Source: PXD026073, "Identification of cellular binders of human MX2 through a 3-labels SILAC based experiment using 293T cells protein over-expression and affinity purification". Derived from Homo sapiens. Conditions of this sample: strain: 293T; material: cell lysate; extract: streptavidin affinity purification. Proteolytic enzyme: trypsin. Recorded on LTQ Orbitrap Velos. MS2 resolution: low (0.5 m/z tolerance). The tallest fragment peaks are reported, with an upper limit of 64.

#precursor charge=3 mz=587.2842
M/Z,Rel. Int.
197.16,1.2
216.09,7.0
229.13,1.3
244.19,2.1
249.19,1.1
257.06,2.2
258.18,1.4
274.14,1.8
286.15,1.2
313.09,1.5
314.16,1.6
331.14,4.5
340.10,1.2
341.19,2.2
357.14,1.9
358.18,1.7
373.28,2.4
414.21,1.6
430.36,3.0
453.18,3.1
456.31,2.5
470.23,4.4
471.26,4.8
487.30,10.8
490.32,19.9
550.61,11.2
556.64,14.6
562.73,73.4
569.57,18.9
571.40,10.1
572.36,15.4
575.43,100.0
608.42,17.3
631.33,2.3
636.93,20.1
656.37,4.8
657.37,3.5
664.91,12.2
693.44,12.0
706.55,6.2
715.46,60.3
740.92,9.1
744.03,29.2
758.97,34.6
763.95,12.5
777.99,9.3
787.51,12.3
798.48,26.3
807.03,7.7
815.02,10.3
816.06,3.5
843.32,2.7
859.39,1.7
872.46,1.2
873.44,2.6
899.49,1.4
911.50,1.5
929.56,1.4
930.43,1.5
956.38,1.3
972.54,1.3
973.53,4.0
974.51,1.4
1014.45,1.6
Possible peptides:
1. (cam)-WSTIIENNFQEGHK	likely
2. WSTIIE(cam)NNFQEGHK	long shot
Measured neutral mass: 1758.831 Da
Assigned peaks (top candidate):
216.09 → a1
244.19 → b1
331.14 → b2
341.19 → y3
373.28 → y6²⁺
430.36 → y7²⁺
453.18 → y4-NH3
470.23 → y4
487.30 → y8²⁺
608.42 → y10²⁺
636.93 → b10-H2O²⁺
664.91 → y11²⁺
706.55 → y12-H2O²⁺
715.46 → y12²⁺
758.97 → y13²⁺
787.51 → b6
798.48 → b13-H2O²⁺
973.53 → y8
974.51 → y8 13C